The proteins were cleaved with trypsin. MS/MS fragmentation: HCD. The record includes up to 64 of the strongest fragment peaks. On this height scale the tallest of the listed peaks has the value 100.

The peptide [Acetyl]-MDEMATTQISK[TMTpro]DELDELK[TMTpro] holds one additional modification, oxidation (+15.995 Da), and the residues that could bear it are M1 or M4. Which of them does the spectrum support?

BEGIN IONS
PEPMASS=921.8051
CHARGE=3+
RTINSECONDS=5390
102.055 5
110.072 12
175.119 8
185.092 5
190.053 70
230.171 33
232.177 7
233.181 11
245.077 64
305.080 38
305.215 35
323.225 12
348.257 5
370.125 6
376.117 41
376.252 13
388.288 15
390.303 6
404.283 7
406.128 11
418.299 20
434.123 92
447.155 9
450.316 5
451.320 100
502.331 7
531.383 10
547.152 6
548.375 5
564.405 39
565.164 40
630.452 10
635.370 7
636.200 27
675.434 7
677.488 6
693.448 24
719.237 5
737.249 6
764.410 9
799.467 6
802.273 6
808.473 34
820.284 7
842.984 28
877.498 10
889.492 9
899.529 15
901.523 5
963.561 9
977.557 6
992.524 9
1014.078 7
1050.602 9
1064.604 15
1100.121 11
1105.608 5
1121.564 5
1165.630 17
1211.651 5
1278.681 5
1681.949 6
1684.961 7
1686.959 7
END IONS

On the basis of b1 at 190.053, b2 at 305.080 and b3 at 434.123, the site that fits is M1, not M4. Site: M1. Peptide: [Acetyl]-M[Oxidation]DEMATTQISK[TMTpro]DELDELK[TMTpro].

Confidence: 99%
Ion assignments:
m/z 451.320: y1
m/z 564.405: y2
m/z 693.448: y3
m/z 808.473: y4
m/z 1050.602: y6
m/z 1165.630: y7
m/z 799.467: y8++
m/z 1684.961: y9
m/z 842.984: y9++
m/z 899.529: y10++
m/z 963.561: y11++
m/z 1014.078: y12++
m/z 1064.604: y13++
m/z 1100.121: y14++
m/z 190.053: b1
m/z 305.080: b2
m/z 434.123: b3
m/z 565.164: b4
m/z 636.200: b5
m/z 737.249: b6
m/z 675.434: y3-H2O
m/z 1278.681: y17-H2O++
m/z 370.125: b3-CH4SO
m/z 547.152: b4-H2O
m/z 719.237: b6-H2O
m/z 820.284: b7-H2O
m/z 406.128: a3
m/z 245.077: DE internal
m/z 376.117: DEM internal
m/z 447.155: DEMA internal
m/z 635.370: SK[TMTpro]D internal
m/z 764.410: SK[TMTpro]DE internal
m/z 102.055: E immonium
m/z 305.215: cleaved tag